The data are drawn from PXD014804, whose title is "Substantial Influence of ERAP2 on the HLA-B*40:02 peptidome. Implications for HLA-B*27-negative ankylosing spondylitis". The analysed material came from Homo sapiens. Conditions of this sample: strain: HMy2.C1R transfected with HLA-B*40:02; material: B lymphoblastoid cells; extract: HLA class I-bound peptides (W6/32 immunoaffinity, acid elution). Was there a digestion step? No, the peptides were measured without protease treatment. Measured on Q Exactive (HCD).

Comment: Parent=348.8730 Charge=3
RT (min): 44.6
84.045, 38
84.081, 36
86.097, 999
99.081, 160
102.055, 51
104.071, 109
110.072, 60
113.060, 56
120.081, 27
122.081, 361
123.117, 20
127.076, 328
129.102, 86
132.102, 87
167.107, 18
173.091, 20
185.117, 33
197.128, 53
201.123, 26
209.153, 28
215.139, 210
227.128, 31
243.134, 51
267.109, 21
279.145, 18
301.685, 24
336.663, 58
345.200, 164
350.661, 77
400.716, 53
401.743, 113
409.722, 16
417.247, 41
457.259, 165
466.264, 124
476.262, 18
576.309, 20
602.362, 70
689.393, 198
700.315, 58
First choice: LEISGKERL
Certainty: 99%
Close rivals: none close
Molecular formula: C45H81N13O15; Monoisotopic mass: 1043.5975 Da; Precursor mass error: -0.3 ppm; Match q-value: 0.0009; Source protein: Nucleolar complex protein 2 homolog (NOC2L, Q9Y3T9); Organism: Homo sapiens; Stretches of unproven order: G5-K6, E7-R8
Fragment matches:
132.102 y1
417.247 y3
602.362 y5
301.685 y5²⁺
689.393 y6
345.200 y6²⁺
401.743 y7²⁺
466.264 y8²⁺
243.134 b2
457.259 b8²⁺
215.139 a2
201.123 int IS
84.045 immonium E-H2O
84.081 immonium K-NH3
86.097 immonium L/I
102.055 immonium E